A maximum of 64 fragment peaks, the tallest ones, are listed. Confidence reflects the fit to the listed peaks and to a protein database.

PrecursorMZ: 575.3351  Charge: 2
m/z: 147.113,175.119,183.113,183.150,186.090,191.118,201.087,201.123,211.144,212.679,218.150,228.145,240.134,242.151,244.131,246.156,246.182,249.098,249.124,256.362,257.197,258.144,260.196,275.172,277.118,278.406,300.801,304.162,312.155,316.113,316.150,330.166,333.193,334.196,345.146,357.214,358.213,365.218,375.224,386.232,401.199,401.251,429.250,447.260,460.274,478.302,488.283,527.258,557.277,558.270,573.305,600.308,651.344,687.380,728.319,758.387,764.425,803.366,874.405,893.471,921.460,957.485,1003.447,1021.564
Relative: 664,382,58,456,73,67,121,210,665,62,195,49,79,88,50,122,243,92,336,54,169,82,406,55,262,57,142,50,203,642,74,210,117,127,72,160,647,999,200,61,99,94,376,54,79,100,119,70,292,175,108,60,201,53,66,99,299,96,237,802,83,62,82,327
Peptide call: KKEIYELAR
How sure: 99%
Calculated mass: 1148.6554 Da
Precursor mass error: +0.3 ppm
Intensity explained: 19%
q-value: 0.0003
From protein: Kynurenine/alpha-aminoadipate aminotransferase, mitochondrial (Aadat, Q64602)
Position in protein: 213-221
Protein's organism: Rattus norvegicus
Order not fixed by the main ion series: E6-L7
Peaks accounted for:
893.47	y7
175.12	y1
1021.56	y8
764.43	y6
651.34	y5
257.20	b2
246.16	y2
488.28	y4
228.15	y2-18
Further peaks fit a co-eluting peptide: FEAFEHENK [z=2] - y1 147.11, b2 277.12, y4 527.26, y6 803.37, y7 874.41, y8 1003.45

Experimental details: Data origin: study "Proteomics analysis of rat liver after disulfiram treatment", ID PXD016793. The sample comes from Rattus norvegicus. Sample details: strain: Sprague-Dawley; material: liver; treatment: disulfiram; dose: 100 mg/kg body weight; medium: standard diet; time: 12 weeks. Proteins were proteolysed with trypsin. Instrument = Q Exactive; fragmentation = HCD.